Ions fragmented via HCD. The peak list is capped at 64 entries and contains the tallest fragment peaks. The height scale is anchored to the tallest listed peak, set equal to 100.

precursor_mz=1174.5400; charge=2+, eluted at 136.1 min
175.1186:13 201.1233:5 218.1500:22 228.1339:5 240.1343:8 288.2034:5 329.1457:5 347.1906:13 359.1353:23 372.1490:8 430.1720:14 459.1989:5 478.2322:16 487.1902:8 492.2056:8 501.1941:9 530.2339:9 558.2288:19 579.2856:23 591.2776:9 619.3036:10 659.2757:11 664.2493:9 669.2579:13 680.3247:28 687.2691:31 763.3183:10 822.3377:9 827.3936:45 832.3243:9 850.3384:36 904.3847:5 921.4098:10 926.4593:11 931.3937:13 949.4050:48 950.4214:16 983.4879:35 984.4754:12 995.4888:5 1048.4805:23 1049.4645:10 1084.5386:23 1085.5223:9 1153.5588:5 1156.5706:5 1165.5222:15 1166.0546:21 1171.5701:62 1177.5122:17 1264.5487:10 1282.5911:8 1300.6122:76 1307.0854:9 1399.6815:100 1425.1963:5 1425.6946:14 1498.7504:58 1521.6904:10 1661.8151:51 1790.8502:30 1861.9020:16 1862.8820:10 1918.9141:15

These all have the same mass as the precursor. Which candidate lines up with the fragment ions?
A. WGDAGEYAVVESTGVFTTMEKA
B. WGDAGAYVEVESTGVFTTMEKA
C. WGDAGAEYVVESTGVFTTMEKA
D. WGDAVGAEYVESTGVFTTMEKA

Pick C, WGDAGAEYVVESTGVFTTMEKA.

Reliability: 0.85
Also possible: GWDAGAEYVVESTGVFTTMEKA (0.15)
Fragment matches under the best match:
ion	m/z
y2	218.1500
y3	347.1906
y4	478.2322
y5	579.2856
y6	680.3247
y7	827.3936
y8	926.4593
y9	983.4879
y10	1084.5386
y11	1171.5701
y12	1300.6122
y13	1399.6815
y14	1498.7504
y15	1661.8151
y16	1790.8502
y17	1861.9020
y18	1918.9141
y19^2	995.4888
b3	359.1353
b4	430.1720
b5	487.1902
b6	558.2288
b7	687.2691
b8	850.3384
b9	949.4050
b10	1048.4805
b11	1177.5122
b12	1264.5487
b15	1521.6904
y2-NH3	201.1233
y11-H2O	1153.5588
y12-H2O	1282.5911
b7-H2O	669.2579
b8-H2O	832.3243
b9-H2O	931.3937
a5	459.1989
a6	530.2339
a7	659.2757
a8	822.3377
a9	921.4098
p-H2O^2	1165.5222
AGAE internal	329.1457